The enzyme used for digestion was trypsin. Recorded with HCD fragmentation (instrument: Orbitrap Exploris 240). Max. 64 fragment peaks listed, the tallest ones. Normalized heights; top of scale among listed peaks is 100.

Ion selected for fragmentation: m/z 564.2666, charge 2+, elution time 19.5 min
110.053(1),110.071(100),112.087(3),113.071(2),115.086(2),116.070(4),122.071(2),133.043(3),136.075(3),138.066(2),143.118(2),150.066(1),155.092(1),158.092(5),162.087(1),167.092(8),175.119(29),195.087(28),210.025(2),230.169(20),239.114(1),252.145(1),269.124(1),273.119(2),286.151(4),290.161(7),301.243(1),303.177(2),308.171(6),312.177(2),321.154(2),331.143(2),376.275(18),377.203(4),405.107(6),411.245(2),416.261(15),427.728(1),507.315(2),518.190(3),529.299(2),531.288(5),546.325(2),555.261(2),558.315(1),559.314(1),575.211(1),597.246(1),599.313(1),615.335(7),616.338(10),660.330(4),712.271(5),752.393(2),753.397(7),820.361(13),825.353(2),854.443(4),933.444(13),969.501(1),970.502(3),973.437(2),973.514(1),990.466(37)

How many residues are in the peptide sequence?
9 residues long.

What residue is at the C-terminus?
R, arginine.

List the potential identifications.
HGIC(cam)EDLQR (confident, 99%)

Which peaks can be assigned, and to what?
immonium H (110.071); y8 (990.466); y1 (175.119); b2 (195.087); y3 (416.261); y6 (820.361); y7 (933.444); a2 (167.092); b3-H2O (290.161); int. C(cam)ED (405.107); b3 (308.171); y4 (531.288); y1-NH3 (158.092); b6 (712.271); y2-NH3 (286.151); y5 (660.330); int. IC(cam)ED (518.190); immonium R-NH3 (112.087); immonium C(cam) (133.043); parent-H2O 2+ (555.261); int. GIC(cam) (331.143); y8-NH3 (973.437); b7 (825.353); y2 (303.177); b5 (597.246)